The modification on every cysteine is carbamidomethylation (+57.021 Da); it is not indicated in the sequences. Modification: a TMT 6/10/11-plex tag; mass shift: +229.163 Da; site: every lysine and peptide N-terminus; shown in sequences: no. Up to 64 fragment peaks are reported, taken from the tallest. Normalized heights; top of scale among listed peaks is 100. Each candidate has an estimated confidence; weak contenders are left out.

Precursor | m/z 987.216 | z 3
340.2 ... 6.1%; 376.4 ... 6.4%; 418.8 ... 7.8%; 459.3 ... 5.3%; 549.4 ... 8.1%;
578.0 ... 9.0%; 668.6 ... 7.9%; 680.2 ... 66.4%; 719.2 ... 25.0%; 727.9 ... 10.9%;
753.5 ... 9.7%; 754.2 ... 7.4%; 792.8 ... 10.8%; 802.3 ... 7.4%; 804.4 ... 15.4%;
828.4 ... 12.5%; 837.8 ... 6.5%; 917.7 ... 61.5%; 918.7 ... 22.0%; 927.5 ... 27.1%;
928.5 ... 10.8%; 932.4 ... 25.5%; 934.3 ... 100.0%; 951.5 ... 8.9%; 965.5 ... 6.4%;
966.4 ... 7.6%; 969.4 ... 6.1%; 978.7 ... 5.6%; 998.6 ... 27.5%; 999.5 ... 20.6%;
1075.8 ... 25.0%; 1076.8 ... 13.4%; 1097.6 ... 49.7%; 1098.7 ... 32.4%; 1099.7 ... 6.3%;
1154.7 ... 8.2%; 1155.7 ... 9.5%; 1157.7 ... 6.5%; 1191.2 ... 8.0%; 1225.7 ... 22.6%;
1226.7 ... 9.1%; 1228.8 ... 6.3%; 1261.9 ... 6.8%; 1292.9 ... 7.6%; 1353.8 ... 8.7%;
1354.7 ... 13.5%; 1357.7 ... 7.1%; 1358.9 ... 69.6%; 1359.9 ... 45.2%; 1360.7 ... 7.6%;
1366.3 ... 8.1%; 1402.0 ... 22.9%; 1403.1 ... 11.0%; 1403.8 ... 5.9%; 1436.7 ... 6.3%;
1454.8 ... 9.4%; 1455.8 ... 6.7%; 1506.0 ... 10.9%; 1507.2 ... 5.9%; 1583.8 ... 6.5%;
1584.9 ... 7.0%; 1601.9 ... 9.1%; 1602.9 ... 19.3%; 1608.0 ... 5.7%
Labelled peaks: 376.4 [y1+] | 459.3 [y4++] | 549.4 [b7++] | 578.0 [b8++] | 680.2 [y9++] | 727.9 [b11++] | 753.5 [y10++] | 804.4 [y11++] | 828.4 [b4+] | 917.7 [y4+] | 918.7 [y4+ isotope] | 927.5 [b5+] | 928.5 [b5+ isotope] | 932.4 [y14++] | 934.3 [b15-H2O++] | 998.6 [b6+] | 999.5 [b6+ isotope] | 1075.8 [y6+] | 1076.8 [y6+ isotope] | 1097.6 [b7+] | 1098.7 [b7+ isotope] | 1154.7 [b8+] | 1225.7 [b9+] | 1226.7 [b9+ isotope] | 1261.9 [y8+] | 1353.8 [b10+] | 1358.9 [y9+] | 1359.9 [y9+ isotope] | 1436.7 [b11-H2O+] | 1454.8 [b11+] | 1455.8 [b11+ isotope] | 1506.0 [y10+] | 1583.8 [b12-H2O+] | 1584.9 [b12-NH3+] | 1601.9 [b12+]
ID: FQYCVAVGAQTFPSVSAPSKK
Match confidence: near certain, 99%
PTMs: only the fixed ones | Formula: C127[13C]12H218N29[15N]3O36S | Backbone bonds with an ion: 13 of 20 | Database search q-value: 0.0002 | From protein: Double-stranded RNA-specific adenosine deaminase (ADAR, P55265) | Precursor neutral mass: 2958.626 Da

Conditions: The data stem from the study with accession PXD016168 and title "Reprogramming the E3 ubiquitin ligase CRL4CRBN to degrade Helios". In terms of species, the sample is from Homo sapiens. Experimental condition: run type: fraction series; strain: Jurkat; material: cells; health: T-cell acute lymphoblastic leukemia cell line; time: 4 hours; tmt channels: vehicle (DMSO) x3, ALV1 1 µM, ALV2 1 µM; fraction: 16. enzyme=trypsin. Setup: Orbitrap Fusion Lumos, CID. Fragment tolerance: 0.5 m/z.